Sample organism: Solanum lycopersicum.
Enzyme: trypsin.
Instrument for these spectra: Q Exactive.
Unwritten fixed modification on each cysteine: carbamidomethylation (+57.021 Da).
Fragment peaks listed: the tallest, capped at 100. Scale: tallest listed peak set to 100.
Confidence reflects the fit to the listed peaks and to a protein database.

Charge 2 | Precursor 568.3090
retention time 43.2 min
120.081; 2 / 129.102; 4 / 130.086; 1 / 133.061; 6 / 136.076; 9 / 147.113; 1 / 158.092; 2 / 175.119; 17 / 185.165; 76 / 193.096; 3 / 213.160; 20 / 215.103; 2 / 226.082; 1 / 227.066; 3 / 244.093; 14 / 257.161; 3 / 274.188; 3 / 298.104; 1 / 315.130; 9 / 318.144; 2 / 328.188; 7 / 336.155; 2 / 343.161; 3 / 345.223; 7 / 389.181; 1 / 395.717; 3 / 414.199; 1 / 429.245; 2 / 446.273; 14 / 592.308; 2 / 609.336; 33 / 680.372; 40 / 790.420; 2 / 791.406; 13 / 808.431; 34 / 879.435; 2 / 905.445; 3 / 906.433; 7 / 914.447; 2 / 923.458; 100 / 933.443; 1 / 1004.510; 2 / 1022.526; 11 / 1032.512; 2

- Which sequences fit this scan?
  1) LVDQAYTAVR, probability 99%

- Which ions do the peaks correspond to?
  immonium Y 136.076; y1-NH3 158.092; y1 175.119; a2 185.165; b2 213.160; VD internal 215.103; DQ internal 244.093; y2-NH3 257.161; y2 274.188; DQA internal 315.130; AYT-H2O internal 318.144; b3 328.188; AYT internal 336.155; VDQ internal 343.161; y3 345.223; y7-H2O²⁺ 395.717; VDQA internal 414.199; y4-NH3 429.245; y4 446.273; y5-NH3 592.308; y5 609.336; y6 680.372; y7-H2O 790.420; y7 808.431; y8-H2O 905.445; y8-NH3 906.433; y8 923.458; y9-H2O 1004.510; y9 1022.526

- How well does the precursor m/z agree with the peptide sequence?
  Since the calculated m/z is 568.3089, the error works out to +0.1 ppm.

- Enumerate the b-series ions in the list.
  b2 and b3.

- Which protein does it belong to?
  Peptidase A1 domain-containing protein (A0A3Q7EM11), residues 260 to 269.